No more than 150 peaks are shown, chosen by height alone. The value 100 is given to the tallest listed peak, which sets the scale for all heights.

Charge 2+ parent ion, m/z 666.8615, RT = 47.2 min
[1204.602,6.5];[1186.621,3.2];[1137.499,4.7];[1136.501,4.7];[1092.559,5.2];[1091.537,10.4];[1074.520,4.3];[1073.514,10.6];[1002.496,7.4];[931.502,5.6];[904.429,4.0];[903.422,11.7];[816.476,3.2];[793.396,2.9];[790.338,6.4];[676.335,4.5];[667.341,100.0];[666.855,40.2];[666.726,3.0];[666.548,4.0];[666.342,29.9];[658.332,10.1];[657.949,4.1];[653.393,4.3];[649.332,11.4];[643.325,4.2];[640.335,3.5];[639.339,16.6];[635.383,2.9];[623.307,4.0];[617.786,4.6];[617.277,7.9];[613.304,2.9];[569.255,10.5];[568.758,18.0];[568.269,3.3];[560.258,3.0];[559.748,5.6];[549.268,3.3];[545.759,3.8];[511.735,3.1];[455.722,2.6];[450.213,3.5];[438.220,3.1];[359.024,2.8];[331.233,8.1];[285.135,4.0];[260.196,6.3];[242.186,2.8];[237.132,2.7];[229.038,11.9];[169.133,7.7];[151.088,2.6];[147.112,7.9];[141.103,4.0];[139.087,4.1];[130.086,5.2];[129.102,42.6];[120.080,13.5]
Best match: KLC[+57.0215]DSGELVAIK (confidence 0.99)
PTMs: carbamidomethylation on C3 | Calculated monoisotopic mass: 1331.7119 Da | Error: -2.6 ppm | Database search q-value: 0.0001 | Protein: Glycogen synthase kinase-3 beta (GSK3B, P49841) | Residues: 74-85 | Neutral mass: 1331.708 Da
Matched peaks: y(1) +K (147.112), y(2) +I (260.196), y(3) +A (331.233), y(8) (816.476), y(9) +D (931.502), y(10) +C[+57.0215] (1091.537), y(11) +L (1204.602), b(2) +KL (242.186), b(7) (790.338), b(8) +L (903.422), b(9) +V (1002.496), b(10) +A (1073.514), b(11) +I (1186.621), y(1)-H2O (129.102), y(1)-NH3 (130.086), b(8) isotope (904.429), b(10) isotope (1074.520)

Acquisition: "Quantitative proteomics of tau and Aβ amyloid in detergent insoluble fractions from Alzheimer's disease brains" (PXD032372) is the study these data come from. The sample derives from Homo sapiens. Enzyme: Lys-N. Instrument: Orbitrap Eclipse (fragmentation by HCD).